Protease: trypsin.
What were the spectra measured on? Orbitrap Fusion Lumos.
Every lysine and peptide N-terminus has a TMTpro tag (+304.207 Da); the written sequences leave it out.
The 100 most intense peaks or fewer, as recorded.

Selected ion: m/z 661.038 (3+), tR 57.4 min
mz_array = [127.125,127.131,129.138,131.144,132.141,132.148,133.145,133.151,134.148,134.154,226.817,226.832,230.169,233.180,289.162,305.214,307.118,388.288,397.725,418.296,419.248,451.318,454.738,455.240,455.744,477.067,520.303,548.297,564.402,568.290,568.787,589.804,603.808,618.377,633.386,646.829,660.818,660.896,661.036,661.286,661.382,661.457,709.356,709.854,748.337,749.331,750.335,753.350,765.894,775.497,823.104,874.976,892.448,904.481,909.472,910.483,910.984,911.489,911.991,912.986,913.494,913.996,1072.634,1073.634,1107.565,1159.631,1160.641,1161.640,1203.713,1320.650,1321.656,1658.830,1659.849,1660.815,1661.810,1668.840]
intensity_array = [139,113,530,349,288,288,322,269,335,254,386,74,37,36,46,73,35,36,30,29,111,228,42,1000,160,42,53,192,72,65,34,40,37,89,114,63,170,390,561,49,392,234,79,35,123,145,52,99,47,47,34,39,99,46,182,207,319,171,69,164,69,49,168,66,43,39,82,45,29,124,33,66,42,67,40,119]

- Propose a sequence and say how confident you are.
  1. AFRDDPEANPLK: 99%

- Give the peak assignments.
  - 451.32: y1 +K
- 564.40: y2 +L
- 775.50: y4 +NP
- 1072.63: y7 +PEA
- 397.73: b4++
- 909.47: b5 +D
- 455.24: b5++
- 568.29: b7++ +PE
- 603.81: b8++ +A
- 1320.65: b9 +N
- 709.36: b10++ +P
- 765.89: b11++ +L
- 892.45: b5-NH3
- 661.04: prec+++
- 305.21: cleaved tag
- 127.13: reporter ion
- 127.13: reporter ion
- 129.14: reporter ion
- 131.14: reporter ion
- 132.14: reporter ion
- 132.15: reporter ion
- 133.15: reporter ion
- 133.15: reporter ion
- 134.15: reporter ion
- 134.15: reporter ion
- 455.74: b5++ isotope
- 568.79: b7++ isotope
- 709.85: b10++ isotope
- 910.48: b5 isotope
- 911.49: b5 2nd isotope
- 1073.63: y7 isotope
- 1321.66: b9 isotope

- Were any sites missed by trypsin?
  Missed cleavages: 1; C-terminal to R3.

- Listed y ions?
  y1, y2, y4 and y7.

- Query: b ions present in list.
  b4, b5, b7, b8, b9, b10 and b11.